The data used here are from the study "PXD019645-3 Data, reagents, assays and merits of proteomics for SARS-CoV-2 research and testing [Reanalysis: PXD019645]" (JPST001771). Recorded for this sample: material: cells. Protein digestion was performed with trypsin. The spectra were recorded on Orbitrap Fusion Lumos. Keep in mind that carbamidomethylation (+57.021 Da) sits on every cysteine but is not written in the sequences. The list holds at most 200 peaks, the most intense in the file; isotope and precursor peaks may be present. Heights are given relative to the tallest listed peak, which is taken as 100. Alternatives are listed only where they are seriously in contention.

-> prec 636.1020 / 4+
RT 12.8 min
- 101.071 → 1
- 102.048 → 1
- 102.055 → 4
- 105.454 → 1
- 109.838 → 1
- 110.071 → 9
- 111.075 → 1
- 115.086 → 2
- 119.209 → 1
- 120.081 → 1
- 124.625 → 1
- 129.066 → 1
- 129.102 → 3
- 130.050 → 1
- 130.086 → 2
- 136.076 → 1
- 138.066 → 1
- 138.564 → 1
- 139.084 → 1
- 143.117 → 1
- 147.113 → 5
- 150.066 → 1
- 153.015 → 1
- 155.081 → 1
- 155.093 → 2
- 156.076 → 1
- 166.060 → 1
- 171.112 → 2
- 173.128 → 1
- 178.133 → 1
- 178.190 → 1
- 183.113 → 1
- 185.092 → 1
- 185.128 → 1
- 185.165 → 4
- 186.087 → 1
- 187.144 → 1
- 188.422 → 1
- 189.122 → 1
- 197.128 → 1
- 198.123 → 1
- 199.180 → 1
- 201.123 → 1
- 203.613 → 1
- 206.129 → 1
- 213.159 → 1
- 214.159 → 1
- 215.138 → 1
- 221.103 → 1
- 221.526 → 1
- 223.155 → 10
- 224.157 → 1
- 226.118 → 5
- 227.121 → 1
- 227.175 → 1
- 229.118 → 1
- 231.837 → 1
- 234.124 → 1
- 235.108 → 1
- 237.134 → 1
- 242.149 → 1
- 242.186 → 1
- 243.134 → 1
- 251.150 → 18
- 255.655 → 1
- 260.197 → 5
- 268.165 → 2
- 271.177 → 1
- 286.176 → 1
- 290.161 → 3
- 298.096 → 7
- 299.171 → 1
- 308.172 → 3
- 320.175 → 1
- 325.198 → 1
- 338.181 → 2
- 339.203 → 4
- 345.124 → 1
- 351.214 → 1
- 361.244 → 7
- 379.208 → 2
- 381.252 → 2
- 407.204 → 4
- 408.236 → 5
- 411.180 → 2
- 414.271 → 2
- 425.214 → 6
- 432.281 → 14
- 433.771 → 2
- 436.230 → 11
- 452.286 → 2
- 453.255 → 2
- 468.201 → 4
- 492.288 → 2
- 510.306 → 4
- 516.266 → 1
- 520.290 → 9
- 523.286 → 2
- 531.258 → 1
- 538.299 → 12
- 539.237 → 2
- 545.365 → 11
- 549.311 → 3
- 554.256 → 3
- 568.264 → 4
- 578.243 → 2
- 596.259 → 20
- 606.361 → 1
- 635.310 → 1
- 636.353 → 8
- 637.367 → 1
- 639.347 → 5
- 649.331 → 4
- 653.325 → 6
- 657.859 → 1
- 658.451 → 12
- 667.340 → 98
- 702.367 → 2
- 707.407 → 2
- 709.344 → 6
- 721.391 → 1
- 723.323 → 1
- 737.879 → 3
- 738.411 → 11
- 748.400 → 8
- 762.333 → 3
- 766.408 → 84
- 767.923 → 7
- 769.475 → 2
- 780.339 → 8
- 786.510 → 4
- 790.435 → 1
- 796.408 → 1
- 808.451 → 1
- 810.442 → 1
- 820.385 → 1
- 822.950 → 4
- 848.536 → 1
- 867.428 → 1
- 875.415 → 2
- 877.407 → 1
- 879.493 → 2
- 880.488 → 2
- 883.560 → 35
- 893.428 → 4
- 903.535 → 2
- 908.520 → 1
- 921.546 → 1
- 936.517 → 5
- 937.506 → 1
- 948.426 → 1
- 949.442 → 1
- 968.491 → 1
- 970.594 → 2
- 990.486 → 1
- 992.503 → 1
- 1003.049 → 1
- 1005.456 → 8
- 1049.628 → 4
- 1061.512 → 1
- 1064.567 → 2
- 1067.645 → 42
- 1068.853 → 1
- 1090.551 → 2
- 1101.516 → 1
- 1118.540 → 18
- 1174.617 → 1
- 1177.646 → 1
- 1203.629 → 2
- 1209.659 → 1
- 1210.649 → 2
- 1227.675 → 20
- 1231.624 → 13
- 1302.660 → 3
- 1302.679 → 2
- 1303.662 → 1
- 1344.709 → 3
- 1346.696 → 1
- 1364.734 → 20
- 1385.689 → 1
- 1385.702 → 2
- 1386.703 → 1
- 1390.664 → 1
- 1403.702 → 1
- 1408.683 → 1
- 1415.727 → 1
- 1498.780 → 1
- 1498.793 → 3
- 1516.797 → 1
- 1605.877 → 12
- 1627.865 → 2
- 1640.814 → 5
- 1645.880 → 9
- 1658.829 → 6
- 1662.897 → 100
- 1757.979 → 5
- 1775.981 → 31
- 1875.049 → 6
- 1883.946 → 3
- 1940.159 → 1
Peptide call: HISSLEVIGAGLHCPSPQLIATLK (0.99)
Modifications: only the fixed ones | Chemical formula: C113H189N31O33S | Monoisotopic mass: 2540.3785 Da | Precursor error: +0.2 ppm | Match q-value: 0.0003 | Precursor neutral mass: 2540.379 Da | Order taken from the database: H1-I2
Marked peaks:
101.07,imm. Q
102.06,imm. E
110.07,imm. H
111.08,imm. H iso1
129.07,GA internal
129.10,y1-H2O
130.09,y1-NH3
143.12,IG-CO internal
147.11,y1
171.11,IG internal
173.13,IS-CO internal
183.11,IS-H2O internal
185.09,PS internal
185.13,IA internal
185.17,VI-CO internal
186.09,GAG internal
187.14,TL-CO internal
197.13,TL-H2O internal
198.12,PQ-CO internal
199.18,LI-CO internal
201.12,IS internal
213.16,VI internal
215.14,TL internal
223.16,a2
224.16,a2 iso1
226.12,PQ internal
227.12,PQ internal iso1
227.18,LI internal
229.12,EV internal
242.15,QL internal
242.19,y2-H2O
243.13,LE internal
251.15,b2
260.20,y2
268.17,IAT-H2O internal
286.18,IAT internal
298.10,HC internal
299.17,IGAG internal
308.17,GLH internal
320.18,b3-H2O
338.18,b3
339.20,PQL internal
345.12,CPS internal
361.24,y3
379.21,AGLH internal
407.20,b4-H2O
411.18,LHC internal
414.27,y4-H2O
425.21,b4
432.28,y4
433.77,y8-NH3++
452.29,PQLI internal
468.20,GLHC internal
510.31,a5
520.29,b5-H2O
523.29,PSPQL internal
538.30,b5
545.37,y5
639.35,a6
649.33,b6-H2O
657.86,b13++
658.45,y6
667.34,b6
737.88,b14++
738.41,a7
748.40,b7-H2O
766.41,b7
767.92,y14++
769.48,y7-NH3
786.51,y7
822.95,y16-H2O++
879.49,b8
883.56,y8
908.52,a9
936.52,b9
970.59,y9
1049.63,y10-H2O
1064.57,b11
1067.65,y10
1177.65,b12
1209.66,y11-H2O
1210.65,y11-NH3
1227.68,y11
1364.73,y12
1605.88,y15
1640.81,b16-H2O
1645.88,y16-NH3
1658.83,b16
1662.90,y16
1757.98,y17-H2O
1775.98,y17
1875.05,y18
1883.95,b18